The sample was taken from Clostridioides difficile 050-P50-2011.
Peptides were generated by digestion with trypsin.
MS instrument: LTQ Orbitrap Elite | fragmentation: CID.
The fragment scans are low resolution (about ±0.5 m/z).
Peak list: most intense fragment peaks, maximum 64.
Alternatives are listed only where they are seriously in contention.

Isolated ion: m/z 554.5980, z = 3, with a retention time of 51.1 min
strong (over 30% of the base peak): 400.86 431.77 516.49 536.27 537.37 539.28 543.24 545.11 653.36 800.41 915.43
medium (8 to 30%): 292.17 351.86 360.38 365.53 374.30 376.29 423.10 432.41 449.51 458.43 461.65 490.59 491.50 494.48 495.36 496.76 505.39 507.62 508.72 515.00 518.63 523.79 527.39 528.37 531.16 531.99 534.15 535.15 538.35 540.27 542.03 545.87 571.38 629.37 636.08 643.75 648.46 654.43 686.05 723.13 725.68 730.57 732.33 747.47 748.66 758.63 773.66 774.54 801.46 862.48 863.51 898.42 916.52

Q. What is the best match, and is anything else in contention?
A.
1. YKLENVDFNYNDK (confidence 99%)

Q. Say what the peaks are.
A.
  292.17 b2
  374.30 b6^2+
  376.29 y3
  400.86 y6^2+
  431.77 b7^2+
  458.43 y7^2+
  505.39 b8^2+
  539.28 y4
  629.37 y10^2+
  643.75 b10^2+
  648.46 b5
  653.36 y5
  654.43 y5 13C
  686.05 y11^2+
  747.47 b6
  748.66 b6 13C
  758.63 b12^2+
  800.41 y6
  801.46 y6 13C
  862.48 b7
  863.51 b7 13C
  915.43 y7
  916.52 y7 13C

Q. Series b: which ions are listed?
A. b2, b5, b6, b7, b8, b10 and b12.

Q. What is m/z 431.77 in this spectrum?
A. That peak, m/z 431.77, is b7^2+: the first 7 residues (YKLENVD), charge 2+.

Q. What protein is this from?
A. Uncharacterized vancomycin resistance protein (KRM00_000692, A0A9Q7WTC0), residues 62 to 74 (not unique: other genes encoding it, 1).

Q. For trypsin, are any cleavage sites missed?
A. 1 left uncut: after K2.